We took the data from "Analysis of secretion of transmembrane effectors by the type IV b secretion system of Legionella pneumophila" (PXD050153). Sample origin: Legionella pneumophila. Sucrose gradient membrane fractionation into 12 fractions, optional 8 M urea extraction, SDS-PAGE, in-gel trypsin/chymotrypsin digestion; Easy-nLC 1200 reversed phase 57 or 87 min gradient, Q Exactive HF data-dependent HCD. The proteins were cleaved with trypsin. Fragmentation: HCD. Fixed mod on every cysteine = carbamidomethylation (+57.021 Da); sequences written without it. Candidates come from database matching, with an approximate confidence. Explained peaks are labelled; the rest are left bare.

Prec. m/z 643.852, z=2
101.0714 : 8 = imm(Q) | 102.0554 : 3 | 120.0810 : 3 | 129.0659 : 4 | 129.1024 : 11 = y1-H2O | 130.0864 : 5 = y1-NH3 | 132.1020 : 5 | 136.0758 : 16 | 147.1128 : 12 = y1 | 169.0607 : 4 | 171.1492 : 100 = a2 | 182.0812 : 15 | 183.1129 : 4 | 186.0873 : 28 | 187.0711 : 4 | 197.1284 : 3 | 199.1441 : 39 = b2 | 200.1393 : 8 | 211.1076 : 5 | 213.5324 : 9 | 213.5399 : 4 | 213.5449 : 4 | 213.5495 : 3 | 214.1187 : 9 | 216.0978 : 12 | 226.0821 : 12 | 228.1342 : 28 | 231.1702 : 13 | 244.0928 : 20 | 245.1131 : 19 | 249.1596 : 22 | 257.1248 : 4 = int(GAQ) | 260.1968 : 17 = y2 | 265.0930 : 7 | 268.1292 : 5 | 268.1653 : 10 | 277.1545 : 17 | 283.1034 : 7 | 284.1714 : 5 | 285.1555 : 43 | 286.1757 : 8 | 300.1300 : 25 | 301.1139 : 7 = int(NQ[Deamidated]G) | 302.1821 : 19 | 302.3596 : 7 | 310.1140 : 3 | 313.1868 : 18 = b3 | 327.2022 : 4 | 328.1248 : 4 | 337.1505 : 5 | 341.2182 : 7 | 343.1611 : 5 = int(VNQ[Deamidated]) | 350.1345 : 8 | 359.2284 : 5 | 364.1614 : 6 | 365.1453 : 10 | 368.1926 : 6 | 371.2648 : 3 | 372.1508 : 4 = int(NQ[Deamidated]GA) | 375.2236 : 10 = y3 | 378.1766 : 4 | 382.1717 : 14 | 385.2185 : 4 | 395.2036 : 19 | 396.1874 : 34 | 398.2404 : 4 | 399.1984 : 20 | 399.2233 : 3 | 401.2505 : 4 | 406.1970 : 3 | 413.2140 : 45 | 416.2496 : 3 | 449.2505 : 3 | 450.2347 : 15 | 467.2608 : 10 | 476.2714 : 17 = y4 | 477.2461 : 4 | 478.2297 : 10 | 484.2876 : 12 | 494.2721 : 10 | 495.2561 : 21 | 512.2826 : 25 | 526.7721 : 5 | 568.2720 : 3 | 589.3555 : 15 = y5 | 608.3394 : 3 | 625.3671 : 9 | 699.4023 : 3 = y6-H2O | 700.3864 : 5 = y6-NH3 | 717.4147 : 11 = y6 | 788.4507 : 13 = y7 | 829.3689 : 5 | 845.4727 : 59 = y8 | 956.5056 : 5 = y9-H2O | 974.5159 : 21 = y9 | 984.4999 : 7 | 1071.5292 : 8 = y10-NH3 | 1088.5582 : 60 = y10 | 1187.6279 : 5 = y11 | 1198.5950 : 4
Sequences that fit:
* VVNQ[Deamidated]GAQLTDLK	99%
Theoretical neutral mass: 1285.6878 Da; Intensity explained: 38%; Bonds covered: 11 of 11; Observed mass: 1285.689 Da